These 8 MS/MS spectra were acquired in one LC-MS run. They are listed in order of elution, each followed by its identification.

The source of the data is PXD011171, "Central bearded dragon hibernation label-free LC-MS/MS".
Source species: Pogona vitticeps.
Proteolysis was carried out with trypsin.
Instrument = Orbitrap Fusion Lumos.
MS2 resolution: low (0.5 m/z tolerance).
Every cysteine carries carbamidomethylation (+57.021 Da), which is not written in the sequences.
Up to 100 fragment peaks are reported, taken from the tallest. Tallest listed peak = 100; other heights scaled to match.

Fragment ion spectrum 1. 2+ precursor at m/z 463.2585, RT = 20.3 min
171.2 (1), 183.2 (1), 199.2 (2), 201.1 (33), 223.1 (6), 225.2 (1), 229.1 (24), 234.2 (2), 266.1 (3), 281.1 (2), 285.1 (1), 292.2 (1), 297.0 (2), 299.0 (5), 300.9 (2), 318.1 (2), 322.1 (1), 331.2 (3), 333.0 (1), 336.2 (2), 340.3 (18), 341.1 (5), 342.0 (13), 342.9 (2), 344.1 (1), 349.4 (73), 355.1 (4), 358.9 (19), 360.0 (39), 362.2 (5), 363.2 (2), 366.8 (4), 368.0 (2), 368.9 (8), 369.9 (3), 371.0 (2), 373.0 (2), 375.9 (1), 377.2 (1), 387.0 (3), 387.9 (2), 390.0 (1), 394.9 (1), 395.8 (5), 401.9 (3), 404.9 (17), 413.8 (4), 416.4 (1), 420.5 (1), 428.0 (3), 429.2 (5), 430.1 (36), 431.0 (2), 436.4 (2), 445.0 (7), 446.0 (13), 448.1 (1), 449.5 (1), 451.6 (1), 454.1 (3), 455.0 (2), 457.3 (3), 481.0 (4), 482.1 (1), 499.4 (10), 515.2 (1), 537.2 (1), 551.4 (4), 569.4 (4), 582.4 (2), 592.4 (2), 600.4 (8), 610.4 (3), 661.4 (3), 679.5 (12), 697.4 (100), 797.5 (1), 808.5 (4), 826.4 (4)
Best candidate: VEPTHKSK [very high]
Modified residues: none | Share of listed intensity explained: 52% | Cleavages seen: 5 of 7 | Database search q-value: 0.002 | From protein: Calcium-transporting ATPase (ATP2A1, A0ABM5GSL3) | Observed mass: 924.502 Da | Order taken from the database: K6-K8
Fragment matches: a2 = 201.1; b2 = 229.1; y6-H2O^2 = 340.3; y6^2 = 349.4; y3 = 362.2; y7-H2O^2 = 404.9; y4 = 499.4; y5 = 600.4; y6-H2O = 679.5; y6 = 697.4; y7 = 826.4

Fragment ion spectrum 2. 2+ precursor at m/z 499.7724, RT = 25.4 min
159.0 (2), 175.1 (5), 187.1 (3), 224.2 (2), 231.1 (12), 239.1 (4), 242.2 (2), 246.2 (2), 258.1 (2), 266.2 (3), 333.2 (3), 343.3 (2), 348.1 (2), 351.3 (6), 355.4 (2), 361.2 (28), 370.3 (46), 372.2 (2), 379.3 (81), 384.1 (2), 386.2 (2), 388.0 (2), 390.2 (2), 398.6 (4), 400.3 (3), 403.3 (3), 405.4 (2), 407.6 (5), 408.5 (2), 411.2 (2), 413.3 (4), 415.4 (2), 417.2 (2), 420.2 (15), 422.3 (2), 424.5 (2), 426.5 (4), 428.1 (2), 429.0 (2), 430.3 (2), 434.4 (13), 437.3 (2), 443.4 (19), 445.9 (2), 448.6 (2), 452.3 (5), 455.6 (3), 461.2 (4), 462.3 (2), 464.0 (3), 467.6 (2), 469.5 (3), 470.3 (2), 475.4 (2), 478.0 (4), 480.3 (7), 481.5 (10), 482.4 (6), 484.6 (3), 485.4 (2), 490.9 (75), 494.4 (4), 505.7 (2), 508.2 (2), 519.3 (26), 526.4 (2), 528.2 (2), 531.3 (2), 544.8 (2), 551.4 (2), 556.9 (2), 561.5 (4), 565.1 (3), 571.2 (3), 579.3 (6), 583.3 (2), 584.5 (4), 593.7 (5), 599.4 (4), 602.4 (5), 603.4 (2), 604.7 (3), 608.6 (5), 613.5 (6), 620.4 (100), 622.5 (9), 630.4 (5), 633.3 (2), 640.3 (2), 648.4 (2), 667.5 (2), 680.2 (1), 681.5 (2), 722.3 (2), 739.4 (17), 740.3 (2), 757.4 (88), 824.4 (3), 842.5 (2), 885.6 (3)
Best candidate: (+42.01)-AKHTVSSAR [very high]
Modified residues: acetylation on the N-terminus | Share of listed intensity explained: 71% | Cleavages seen: 7 of 8 | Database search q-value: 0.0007 | From protein: Actin-related protein 2/3 complex subunit 5 (ARPC5, A0A6J0TUT5) | Observed mass: 997.530 Da | Order taken from the database: S7-A8
Fragment matches: y1 = 175.1; b2 = 242.2; y3 = 333.2; a3 = 351.3; b3-H2O = 361.2; y7-H2O^2 = 370.3; y7^2 or b3 = 379.3; y4 = 420.2; y8-H2O^2 = 434.4; y8^2 = 443.4; a4 = 452.3; b4 = 480.3; prec-H2O^2 = 490.9; y5 = 519.3; b5 = 579.3; y6-H2O = 602.4; y6-H2O iso1 = 603.4; y6 = 620.4; y7-H2O = 739.4; y7-H2O iso1 = 740.3; y7 = 757.4; b8 = 824.4

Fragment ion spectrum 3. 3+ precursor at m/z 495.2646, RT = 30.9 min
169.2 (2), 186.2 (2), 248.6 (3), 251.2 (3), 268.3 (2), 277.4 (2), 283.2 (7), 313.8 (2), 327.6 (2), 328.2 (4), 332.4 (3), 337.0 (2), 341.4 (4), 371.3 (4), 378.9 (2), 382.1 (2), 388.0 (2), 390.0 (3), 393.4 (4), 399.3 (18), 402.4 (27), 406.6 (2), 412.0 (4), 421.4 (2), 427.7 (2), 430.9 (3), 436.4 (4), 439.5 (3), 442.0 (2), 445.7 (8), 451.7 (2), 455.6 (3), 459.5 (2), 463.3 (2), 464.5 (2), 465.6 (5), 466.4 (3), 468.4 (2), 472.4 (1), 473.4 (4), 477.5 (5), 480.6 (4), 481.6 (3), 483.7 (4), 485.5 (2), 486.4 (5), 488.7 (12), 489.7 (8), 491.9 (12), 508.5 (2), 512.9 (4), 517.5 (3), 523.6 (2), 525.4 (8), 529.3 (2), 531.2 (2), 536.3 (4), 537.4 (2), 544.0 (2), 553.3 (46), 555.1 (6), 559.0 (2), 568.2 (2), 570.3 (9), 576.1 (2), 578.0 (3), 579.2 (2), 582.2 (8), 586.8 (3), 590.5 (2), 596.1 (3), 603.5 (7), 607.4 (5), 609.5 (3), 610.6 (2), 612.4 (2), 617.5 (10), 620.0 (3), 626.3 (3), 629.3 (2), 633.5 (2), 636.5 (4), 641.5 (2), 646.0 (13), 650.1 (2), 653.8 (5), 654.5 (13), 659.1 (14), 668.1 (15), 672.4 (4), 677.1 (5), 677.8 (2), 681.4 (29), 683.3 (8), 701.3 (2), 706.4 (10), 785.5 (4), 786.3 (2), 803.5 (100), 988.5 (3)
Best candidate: GRNAPGKPVREATM [very high]
Modified residues: none | Share of listed intensity explained: 53% | Cleavages seen: 11 of 13 | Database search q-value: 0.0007 | From protein: Dystrophin (DMD, A0ABM5FY71) | Observed mass: 1482.772 Da | Order taken from the database: G1-N3
Fragment matches: a2 = 186.2; y2 = 251.2; b3 = 328.2; b7^2 = 341.4; b4 = 399.3; y7^2 = 402.4; b10^2 = 517.5; a6 = 525.4; b6-NH3 = 536.3; b6-NH3 iso1 = 537.4; b6 = 553.3; b11^2 = 582.2; y5 = 607.4; b12^2 = 617.5; b13-H2O^2 = 659.1; b13^2 = 668.1; b7 = 681.4; y6 = 706.4; y7 = 803.5; y9 = 988.5

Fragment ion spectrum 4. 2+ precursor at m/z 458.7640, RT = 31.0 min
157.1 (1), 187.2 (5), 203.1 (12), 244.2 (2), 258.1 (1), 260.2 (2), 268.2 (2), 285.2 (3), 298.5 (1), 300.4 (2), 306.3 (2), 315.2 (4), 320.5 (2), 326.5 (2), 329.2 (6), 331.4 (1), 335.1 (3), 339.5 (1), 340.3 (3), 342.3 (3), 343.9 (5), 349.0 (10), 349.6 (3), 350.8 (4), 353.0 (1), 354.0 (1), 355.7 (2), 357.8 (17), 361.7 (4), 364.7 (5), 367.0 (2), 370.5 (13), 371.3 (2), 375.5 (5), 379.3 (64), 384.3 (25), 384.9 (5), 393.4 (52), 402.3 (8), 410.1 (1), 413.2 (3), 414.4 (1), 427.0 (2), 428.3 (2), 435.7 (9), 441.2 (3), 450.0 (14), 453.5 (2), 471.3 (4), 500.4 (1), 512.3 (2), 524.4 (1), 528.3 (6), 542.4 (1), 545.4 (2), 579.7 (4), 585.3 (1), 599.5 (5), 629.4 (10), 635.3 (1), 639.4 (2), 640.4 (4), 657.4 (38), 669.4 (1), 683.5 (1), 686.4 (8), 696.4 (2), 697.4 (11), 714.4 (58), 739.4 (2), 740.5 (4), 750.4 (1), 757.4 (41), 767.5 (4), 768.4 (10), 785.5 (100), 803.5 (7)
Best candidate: KRVSGEGAL [very high]
Modified residues: none | Share of listed intensity explained: 58% | Cleavages seen: 7 of 8 | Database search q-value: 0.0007 | From protein: ATP-dependent 6-phosphofructokinase (LOC110071755, A0ABM5FPD7) | Observed mass: 915.513 Da | Order taken from the database: K1-R2
Fragment matches: y2 = 203.1; y3 = 260.2; b2 = 285.2; b7^2 = 357.8; b3 = 384.3; b8^2 = 393.4; prec-H2O^2 = 450.0; b4 = 471.3; b5 = 528.3; a6 = 629.4; b6-H2O = 639.4; b6-NH3 = 640.4; b6 = 657.4; a7 = 686.4; b7-H2O = 696.4; b7-NH3 = 697.4; b7 = 714.4; b8-H2O = 767.5; b8-NH3 = 768.4; b8 = 785.5

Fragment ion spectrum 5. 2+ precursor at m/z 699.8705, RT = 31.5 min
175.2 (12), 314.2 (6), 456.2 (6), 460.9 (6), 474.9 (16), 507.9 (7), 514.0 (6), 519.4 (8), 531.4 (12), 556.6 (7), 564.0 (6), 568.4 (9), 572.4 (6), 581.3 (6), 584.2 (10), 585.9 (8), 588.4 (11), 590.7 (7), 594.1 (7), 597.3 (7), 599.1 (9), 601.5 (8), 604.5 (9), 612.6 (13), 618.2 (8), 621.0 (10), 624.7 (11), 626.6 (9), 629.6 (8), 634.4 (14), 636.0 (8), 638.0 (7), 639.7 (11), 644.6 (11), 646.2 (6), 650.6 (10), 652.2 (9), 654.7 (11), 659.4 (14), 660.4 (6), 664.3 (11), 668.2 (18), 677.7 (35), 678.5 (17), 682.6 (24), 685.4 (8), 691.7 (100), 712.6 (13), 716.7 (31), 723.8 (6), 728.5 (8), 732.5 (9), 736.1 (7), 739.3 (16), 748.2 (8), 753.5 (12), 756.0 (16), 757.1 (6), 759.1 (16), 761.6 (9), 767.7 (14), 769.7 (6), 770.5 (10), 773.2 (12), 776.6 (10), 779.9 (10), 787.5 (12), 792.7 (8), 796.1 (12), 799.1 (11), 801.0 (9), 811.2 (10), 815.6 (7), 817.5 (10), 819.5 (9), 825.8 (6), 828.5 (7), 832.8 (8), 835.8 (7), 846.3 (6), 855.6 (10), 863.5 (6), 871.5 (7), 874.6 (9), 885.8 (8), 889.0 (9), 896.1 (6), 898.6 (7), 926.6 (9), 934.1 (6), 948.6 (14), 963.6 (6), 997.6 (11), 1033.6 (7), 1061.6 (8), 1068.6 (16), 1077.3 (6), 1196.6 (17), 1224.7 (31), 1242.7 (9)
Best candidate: NAQAARQAHLYR [very high]
Modified residues: none | Share of listed intensity explained: 16% | Cleavages seen: 9 of 11 | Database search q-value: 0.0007 | From protein: Pyruvate kinase (PKM, A0ABM5EXZ5) | Observed mass: 1397.726 Da | Order taken from the database: N1-Q3
Fragment matches: y1 = 175.2; b3 = 314.2; b5 = 456.2; y8^2 = 507.9; y4 = 588.4; y5 = 659.4; y5 iso1 = 660.4; y6 = 787.5; b9 = 948.6; y8-NH3 = 997.6; a10 = 1033.6; b10 = 1061.6; y9-NH3 = 1068.6; y10-NH3 or a11 = 1196.6; b11 = 1224.7

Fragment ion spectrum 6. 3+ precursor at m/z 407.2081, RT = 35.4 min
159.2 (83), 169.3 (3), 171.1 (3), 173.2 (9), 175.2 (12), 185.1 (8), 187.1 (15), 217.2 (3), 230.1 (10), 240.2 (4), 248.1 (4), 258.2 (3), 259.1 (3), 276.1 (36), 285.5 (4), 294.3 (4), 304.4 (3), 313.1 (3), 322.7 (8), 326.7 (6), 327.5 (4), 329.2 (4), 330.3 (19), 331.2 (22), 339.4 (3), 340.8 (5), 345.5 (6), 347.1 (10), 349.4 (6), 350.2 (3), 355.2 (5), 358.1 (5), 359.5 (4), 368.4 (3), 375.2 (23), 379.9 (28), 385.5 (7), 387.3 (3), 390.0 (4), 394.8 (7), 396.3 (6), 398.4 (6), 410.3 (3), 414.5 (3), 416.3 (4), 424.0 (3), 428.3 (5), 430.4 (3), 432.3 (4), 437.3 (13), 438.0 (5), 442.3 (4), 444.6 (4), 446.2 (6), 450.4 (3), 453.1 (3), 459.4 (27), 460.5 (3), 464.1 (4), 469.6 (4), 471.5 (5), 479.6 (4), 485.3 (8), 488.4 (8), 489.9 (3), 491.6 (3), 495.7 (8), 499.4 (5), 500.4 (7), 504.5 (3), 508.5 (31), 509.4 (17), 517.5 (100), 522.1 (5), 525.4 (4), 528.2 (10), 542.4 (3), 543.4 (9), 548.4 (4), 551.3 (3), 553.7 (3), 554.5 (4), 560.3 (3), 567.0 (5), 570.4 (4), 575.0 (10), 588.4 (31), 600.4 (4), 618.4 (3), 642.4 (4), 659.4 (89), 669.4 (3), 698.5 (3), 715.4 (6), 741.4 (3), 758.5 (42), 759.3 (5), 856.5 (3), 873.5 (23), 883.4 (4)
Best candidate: SVCDVAEKGVR [very high]
Modified residues: only the fixed ones | Share of listed intensity explained: 56% | Cleavages seen: 8 of 10 | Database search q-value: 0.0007 | From protein: Perilipin (LOC110079248, A0ABM5EM46) | Observed mass: 1218.602 Da | Order taken from the database: S1-V2, G9-V10
Fragment matches: a2 = 159.2; y1 = 175.2; b2 = 187.1; y4^2 = 230.1; y6^2 = 330.3; y3 = 331.2; b3 = 347.1; y7^2 = 379.9; y8^2 = 437.3; y4 = 459.4; y4 iso1 = 460.5; y9-H2O^2 = 508.5; y9^2 = 517.5; y5 = 588.4; y6 = 659.4; y7 = 758.5; y7 iso1 = 759.3; y8 = 873.5

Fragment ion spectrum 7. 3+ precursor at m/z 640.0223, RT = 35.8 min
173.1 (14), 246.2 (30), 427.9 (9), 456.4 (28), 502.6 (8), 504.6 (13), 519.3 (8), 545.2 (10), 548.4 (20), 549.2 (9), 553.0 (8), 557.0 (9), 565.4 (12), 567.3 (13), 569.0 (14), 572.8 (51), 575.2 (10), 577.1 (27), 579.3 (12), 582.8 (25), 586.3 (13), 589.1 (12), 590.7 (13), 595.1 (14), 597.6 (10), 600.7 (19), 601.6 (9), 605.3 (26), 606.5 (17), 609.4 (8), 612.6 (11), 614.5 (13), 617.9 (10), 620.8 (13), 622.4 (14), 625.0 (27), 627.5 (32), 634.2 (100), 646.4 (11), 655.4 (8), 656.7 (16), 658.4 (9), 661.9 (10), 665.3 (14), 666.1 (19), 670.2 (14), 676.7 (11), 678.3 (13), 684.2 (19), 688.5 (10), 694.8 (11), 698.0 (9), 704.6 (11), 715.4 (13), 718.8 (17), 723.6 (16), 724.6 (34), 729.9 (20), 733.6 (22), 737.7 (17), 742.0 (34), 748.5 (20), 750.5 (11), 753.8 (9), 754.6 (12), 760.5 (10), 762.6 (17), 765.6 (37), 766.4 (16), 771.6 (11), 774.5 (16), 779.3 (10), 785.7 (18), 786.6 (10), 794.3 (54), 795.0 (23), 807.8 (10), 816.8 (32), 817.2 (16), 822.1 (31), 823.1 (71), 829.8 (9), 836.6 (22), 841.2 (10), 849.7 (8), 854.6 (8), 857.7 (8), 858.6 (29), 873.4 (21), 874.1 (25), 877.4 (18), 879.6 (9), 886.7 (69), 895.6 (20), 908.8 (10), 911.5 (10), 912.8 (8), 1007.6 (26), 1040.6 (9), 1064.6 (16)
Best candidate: TALHRVSLEGHKEIAEK [very high]
Modified residues: none | Share of listed intensity explained: 28% | Cleavages seen: 12 of 16 | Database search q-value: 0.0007 | From protein: Ankyrin repeat domain-containing protein 2 (ANKRD2, A0A6J0V636) | Observed mass: 1917.045 Da | Order taken from the database: T1-A2, H4-R5, H11-K12, I14-A15
Fragment matches: b2 = 173.1; y8^2 = 456.4; b9^2 = 504.6; b14-NH3^3 = 519.3; b5 = 579.3; y5 = 589.1; y11^2 = 620.8; prec-H2O^3 = 634.2; b12^2 = 665.3; b6 = 678.3; b13^2 = 729.9; y13^2 or b7-NH3 = 748.5; b7 = 765.6; y14^2 = 816.8; b15^2 = 822.1; y7 = 854.6; b16^2 = 886.7; y8 = 911.5; b9 = 1007.6; y9 = 1040.6; b10 = 1064.6

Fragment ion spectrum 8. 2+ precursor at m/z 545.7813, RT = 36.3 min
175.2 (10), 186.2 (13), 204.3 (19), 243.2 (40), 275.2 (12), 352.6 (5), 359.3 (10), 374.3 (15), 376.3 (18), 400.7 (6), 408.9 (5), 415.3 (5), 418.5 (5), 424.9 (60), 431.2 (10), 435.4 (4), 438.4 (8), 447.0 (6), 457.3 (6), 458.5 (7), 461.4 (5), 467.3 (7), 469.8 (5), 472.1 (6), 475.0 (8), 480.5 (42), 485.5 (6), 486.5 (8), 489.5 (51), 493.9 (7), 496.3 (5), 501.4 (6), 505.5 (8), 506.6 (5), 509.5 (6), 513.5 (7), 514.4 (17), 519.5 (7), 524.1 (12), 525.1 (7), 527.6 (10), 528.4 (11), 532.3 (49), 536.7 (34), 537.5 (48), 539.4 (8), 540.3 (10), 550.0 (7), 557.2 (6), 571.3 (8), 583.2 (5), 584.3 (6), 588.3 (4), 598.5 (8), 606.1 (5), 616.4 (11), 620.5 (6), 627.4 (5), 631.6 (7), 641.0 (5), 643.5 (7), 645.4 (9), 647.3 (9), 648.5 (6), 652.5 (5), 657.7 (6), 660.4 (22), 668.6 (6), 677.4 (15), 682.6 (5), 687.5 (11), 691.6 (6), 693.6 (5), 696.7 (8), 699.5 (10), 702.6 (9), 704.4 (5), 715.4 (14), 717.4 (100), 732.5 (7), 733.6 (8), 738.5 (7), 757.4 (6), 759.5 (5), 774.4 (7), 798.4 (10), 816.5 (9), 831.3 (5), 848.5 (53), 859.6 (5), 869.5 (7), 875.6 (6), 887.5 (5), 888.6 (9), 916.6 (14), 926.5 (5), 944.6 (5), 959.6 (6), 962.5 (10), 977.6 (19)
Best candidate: (+42.01)-AEMGKGVTAGK [very high]
Modified residues: acetylation on the N-terminus | Share of listed intensity explained: 55% | Cleavages seen: 10 of 10 | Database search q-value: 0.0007 | From protein: Myc box-dependent-interacting protein 1 isoform X1 (BIN1, A0ABM5F7G4) | Observed mass: 1089.548 Da | Order taken from the database: none
Fragment matches: y2-H2O = 186.2; y2 = 204.3; b2 = 243.2; y3 = 275.2; y8^2 or y4-NH3 = 359.3; b3 = 374.3; y4 = 376.3; y9^2 = 424.9; b4 = 431.2; y5-H2O = 457.3; y10-H2O^2 = 480.5; y10^2 = 489.5; y6-H2O = 514.4; y6 = 532.3; prec-H2O^2 = 536.7; b6 = 616.4; y7 = 660.4; b7 = 715.4; y8 = 717.4; b8-H2O = 798.4; b8 = 816.5; y9 = 848.5; b9-H2O = 869.5; b9 = 887.5; b10-H2O = 926.5; b10 = 944.6; y10-H2O = 959.6; y10 = 977.6